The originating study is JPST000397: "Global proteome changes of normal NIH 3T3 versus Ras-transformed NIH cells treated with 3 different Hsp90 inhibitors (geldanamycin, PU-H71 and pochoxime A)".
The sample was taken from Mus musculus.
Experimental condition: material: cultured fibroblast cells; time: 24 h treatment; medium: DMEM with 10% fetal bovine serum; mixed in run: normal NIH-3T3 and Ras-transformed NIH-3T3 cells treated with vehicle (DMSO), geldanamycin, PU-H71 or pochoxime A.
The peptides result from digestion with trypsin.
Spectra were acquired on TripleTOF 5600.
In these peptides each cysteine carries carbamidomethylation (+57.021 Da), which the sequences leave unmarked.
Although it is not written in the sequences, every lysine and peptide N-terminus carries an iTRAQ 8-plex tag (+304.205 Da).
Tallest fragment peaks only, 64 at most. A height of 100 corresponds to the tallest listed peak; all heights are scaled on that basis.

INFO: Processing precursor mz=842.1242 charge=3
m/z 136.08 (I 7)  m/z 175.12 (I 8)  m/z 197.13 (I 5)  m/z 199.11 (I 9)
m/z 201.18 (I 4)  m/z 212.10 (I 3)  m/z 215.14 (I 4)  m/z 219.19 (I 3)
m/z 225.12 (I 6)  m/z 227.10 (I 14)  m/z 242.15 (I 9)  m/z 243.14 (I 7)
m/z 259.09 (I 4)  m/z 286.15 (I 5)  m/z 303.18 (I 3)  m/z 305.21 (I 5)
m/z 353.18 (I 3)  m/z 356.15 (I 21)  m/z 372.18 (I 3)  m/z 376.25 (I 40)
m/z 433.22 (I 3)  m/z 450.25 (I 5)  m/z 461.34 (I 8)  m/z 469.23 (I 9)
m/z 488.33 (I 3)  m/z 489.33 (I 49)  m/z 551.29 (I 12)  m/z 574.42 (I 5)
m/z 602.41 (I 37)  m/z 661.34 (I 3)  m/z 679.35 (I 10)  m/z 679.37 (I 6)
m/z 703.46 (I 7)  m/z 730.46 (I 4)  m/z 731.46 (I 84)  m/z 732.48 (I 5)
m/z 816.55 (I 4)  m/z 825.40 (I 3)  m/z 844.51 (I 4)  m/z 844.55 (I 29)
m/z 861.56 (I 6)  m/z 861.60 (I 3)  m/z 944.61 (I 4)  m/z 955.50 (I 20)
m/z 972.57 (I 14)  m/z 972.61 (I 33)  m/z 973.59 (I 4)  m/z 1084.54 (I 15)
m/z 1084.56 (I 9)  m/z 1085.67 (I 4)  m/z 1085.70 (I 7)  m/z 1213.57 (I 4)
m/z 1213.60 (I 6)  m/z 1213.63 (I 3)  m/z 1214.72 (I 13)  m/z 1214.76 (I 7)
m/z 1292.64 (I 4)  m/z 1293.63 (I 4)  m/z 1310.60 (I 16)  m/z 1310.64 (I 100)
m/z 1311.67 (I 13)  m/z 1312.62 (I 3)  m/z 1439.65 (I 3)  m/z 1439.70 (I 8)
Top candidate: ALLELQLEPEELYQTFQR [50%]; alternatively ALLELQLEPEEIYQTFQR [50%]
Precursor neutral mass: 2523.351 Da
Peaks accounted for, assuming the first:
* 1310.64 = y10
* 731.46 = b4
* 489.33 = b2
* 376.25 = b1
* 602.41 = b3
* 972.61 = b6
* 844.55 = b5
* 356.15 = int. EPE
* 955.50 = y7
* 1084.54 = y8
* 227.10 = int. EP
* 1214.72 = b8
* 551.29 = y4
* 679.35 = y5
* 1439.70 = y11
* 175.12 = y1
* 461.34 = a2
* 703.46 = a4
* 136.08 = Y immonium
* 243.14 = int. LE
* 1085.70 = b7
* 1213.60 = y9
* 225.12 = int. LE-18
* 305.21 = cleaved tag
* 450.25 = y3
* 574.42 = a3
* 286.15 = y2-17
* 816.55 = a5
* 259.09 = int. EE
* 1292.64 = y10-18
* 944.61 = a6
* 1293.63 = y10-17
* 215.14 = int. LE-28
* 825.40 = y6-17
* 303.18 = y2
* 661.34 = y5-18
* 433.22 = y3-17
* 372.18 = int. EEL